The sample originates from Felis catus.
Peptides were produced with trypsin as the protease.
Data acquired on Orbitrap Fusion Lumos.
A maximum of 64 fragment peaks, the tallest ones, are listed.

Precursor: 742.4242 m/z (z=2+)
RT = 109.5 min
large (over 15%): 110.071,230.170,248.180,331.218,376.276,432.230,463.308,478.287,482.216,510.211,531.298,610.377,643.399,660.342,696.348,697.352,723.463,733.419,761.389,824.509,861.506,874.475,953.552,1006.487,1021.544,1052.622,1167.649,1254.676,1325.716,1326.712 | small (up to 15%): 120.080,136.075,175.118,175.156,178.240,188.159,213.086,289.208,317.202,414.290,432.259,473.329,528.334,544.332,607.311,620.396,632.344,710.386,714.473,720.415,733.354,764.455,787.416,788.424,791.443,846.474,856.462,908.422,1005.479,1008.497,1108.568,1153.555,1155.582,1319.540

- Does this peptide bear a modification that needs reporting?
  Yes, it has a TMT 6/10/11-plex tag on the N-terminus and a TMT 6/10/11-plex tag on K9.

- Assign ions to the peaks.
  376.276 (y1 +K[TMT6plex]); 463.308 (y2 +S); 610.377 (y3 +F); 723.463 (y4 +I); 824.509 (y5 +T); 953.552 (y6 +E); 1052.622 (y7 +V); 1167.649 (y8 +D); 317.202 (b1 +[TMT6plex]-S); 432.230 (b2 +D); 531.298 (b3 +V); 660.342 (b4 +E); 761.389 (b5 +T); 874.475 (b6 +I); 1021.544 (b7 +F); 1108.568 (b8 +S); 856.462 (b6-18); 289.208 (a1); 632.344 (a4); 846.474 (a6); 733.419 (parent-18(2+)); 120.080 (imm. F); 230.170 (intact tag)

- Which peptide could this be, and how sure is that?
  [TMT6plex]-SDVETIFSK[TMT6plex] (very strong)

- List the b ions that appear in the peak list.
  b1, b2, b3, b4, b5, b6, b7 and b8.